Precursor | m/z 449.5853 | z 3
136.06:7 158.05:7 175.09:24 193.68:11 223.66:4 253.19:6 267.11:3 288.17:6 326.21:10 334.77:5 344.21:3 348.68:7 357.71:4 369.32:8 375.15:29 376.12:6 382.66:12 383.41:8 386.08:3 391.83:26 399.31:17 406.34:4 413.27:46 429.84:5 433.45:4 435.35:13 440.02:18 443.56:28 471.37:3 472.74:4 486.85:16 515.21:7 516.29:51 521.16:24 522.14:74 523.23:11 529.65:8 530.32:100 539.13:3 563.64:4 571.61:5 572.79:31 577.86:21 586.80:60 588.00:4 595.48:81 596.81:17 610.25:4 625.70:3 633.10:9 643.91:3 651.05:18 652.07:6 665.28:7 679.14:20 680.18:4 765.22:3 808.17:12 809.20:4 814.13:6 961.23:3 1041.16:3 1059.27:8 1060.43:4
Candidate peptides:
* (tmt)-RFYEFSIR	99%
Modified residues: a TMT 6/10/11-plex tag on the N-terminus
Formula: C61[13C]4H96N15[15N]O15
Monoisotopic mass: 1345.7346 Da
Share of listed intensity explained: 62%
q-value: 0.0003
Source protein: CYFIP-related Rac1 interactor A (Cyria, Q8BHZ0)
Position in protein: 91-98
Species: Mus musculus
Marked peaks: 136.06 (immonium Y), 158.05 (y_1-17), 175.09 (y_1), 193.68 (b_1^2), 267.11 (b_2^2), 288.17 (y_2), 326.21 (y_5^2), 348.68 (b_3^2), 375.15 (y_3), 376.12 (y_3 isotope), 386.08 (b_1), 413.27 (b_4^2), 443.56 (prec-18^3), 486.85 (b_5^2), 515.21 (b_2-18), 516.29 (b_2-17), 521.16 (b_6-18^2), 522.14 (y_4), 523.23 (y_4 isotope), 530.32 (b_6^2), 577.86 (b_7-18^2), 586.80 (b_7^2), 651.05 (y_5), 652.07 (y_5 isotope), 679.14 (b_3-17), 680.18 (b_3-17 isotope), 961.23 (y_7)

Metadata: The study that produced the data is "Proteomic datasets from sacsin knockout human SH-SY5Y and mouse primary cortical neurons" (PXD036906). The biological source of the sample is Mus musculus. Digested with trypsin. Fragmentation was done with CID. Fragments were measured at unit resolution, so match them within 0.5 m/z.